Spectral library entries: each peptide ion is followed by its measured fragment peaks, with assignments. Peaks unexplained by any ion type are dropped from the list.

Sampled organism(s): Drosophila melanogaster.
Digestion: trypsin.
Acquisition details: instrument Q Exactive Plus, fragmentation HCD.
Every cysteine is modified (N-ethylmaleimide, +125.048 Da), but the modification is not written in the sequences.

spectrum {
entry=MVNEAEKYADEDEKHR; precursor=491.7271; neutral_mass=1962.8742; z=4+
m/z  norm. int.  Annotation
136.076  56.5  imm Y
175.119  36.4  y1
203.122  100.0  a2
276.157  27.2  y4-H2O++
285.162  20.2  y4++
312.178  26.8  y2
407.196  25.0  y6++
483.222  22.3  b8++
578.597  86.8  y14+++
581.760  29.6  y9++
611.619  70.0  y15+++
645.807  22.3  y10++
745.848  54.5  y12++
810.369  27.7  y13++
867.389  20.7  y14++
}
ID confidence: 99%